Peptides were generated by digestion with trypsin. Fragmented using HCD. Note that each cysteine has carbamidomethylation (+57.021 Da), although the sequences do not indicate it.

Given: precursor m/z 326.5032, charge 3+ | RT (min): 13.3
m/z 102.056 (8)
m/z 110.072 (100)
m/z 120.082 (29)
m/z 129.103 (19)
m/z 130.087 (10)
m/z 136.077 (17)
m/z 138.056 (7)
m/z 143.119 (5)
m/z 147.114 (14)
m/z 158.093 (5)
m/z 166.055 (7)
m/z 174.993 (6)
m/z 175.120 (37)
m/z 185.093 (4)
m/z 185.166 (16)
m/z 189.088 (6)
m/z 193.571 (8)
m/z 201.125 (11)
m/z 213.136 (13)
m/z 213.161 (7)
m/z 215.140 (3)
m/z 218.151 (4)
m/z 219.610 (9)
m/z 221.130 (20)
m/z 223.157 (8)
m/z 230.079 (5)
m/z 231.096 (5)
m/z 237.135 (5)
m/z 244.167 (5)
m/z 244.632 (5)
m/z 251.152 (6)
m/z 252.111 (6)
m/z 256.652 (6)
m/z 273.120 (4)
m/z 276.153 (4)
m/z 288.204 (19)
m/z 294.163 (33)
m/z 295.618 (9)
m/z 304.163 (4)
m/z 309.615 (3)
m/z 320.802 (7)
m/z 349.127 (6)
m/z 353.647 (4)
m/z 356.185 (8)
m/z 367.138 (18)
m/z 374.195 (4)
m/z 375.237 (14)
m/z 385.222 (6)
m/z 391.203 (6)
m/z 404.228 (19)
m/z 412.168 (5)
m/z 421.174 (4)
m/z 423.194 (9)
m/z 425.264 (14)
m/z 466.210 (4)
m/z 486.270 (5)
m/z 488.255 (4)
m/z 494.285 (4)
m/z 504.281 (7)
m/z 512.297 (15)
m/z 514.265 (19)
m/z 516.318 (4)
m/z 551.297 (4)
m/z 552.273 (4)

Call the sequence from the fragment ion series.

Precursor m/z 326.5032 at 3+ works out to 976.488 Da neutral mass.

From the C-terminus, the y series, with water plus one proton (19.018) as its origin:
y1 175.120: +156.102 = R
y2 288.204: +113.084 = L/I
y3 425.264: +137.060 = H
y4 512.297: +87.033 = S
MH+ - last y ion: 465.20 = unidentified residues

b ions, from the N-terminus, starting at a proton (1.007):
b2 252.111: +251.104 = a gap (could be H + N, in either order)
b3 367.138: +115.027 = D
b4 466.210: +99.072 = V

These singly charged ions give only part of the sequence: (251.104 Da)DVSHLR. L is written for L/I.

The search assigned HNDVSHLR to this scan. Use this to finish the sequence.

HN weighs 251.102, for the gap of 251.104.
Its calculated mass is 976.484 Da, and the precursor gives 976.488.

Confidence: 99%
Assignments:
110.072 → H immonium
158.093 → y1-NH3
175.120 → y1
213.136 → y3²⁺
252.111 → b2
256.652 → y4²⁺
288.204 → y2
349.127 → b3-H2O
367.138 → b3
425.264 → y3
466.210 → b4
494.285 → y4-H2O
512.297 → y4